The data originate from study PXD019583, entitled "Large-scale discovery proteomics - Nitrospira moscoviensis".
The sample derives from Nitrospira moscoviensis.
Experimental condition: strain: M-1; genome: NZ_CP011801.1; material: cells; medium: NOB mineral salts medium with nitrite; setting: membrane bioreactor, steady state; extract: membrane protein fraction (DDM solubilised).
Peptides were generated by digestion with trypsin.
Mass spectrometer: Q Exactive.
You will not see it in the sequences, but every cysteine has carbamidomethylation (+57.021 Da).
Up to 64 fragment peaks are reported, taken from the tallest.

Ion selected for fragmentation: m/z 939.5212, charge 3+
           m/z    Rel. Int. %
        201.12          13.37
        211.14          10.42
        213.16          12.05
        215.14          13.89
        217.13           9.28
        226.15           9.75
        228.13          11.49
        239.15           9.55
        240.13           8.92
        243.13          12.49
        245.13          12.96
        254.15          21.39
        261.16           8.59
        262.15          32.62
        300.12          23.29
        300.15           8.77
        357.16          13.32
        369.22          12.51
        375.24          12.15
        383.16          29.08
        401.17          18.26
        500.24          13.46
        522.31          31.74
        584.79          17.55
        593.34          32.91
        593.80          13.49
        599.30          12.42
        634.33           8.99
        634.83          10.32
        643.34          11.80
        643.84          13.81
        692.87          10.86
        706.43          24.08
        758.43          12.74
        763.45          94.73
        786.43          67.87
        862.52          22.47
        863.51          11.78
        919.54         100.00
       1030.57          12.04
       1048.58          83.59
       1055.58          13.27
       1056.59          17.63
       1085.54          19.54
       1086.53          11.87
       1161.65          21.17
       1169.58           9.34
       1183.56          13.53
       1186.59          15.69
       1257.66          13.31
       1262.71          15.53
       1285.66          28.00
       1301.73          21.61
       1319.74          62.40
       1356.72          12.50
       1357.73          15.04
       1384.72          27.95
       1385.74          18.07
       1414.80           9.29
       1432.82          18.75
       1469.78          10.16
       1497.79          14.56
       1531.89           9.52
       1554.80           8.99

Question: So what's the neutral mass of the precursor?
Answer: Neutral mass = 3 × (m/z − 1.00728) = 2815.542 Da.

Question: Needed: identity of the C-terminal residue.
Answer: Arginine (R).

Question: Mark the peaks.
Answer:
* 262.15 = y2
* 375.24 = y3
* 522.31 = y4
* 593.34 = y5
* 706.43 = y6
* 763.45 = y7
* 862.52 = y8
* 919.54 = y9
* 1048.58 = y10
* 1262.71 = y12
* 1319.74 = y13
* 1432.82 = y14
* 1531.89 = y15
* 786.43 = b7
* 1085.54 = b10
* 1186.59 = b11
* 593.80 = b11^2
* 1285.66 = b12
* 643.34 = b12^2
* 1384.72 = b13
* 692.87 = b13^2
* 245.13 = y2-NH3
* 1030.57 = y10-H2O
* 1301.73 = y13-H2O
* 239.15 = b2-NH3
* 584.79 = b11-H2O^2
* 634.33 = b12-H2O^2
* 758.43 = a7
* 1257.66 = a12
* 201.12 = int. TV
* 213.16 = int. VL
* 215.14 = int. TL
* 243.13 = int. LE
* 300.12 = int. PSD
* 401.17 = int. PSDT
* 500.24 = int. PSDTV
* 599.30 = int. PSDTVV
* 634.83 = b12-H2O^2+i
* 643.84 = b12^2+i

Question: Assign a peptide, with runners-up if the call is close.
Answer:
#1 VRTPFGQPSDTVVLGTLEGVGIAFLSR (99%)

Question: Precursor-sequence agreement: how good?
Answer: The m/z should be 939.5150 in theory, so the error is +6.6 ppm.

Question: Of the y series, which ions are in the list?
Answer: y2, y3, y4, y5, y6, y7, y8, y9, y10, y12, y13, y14 and y15.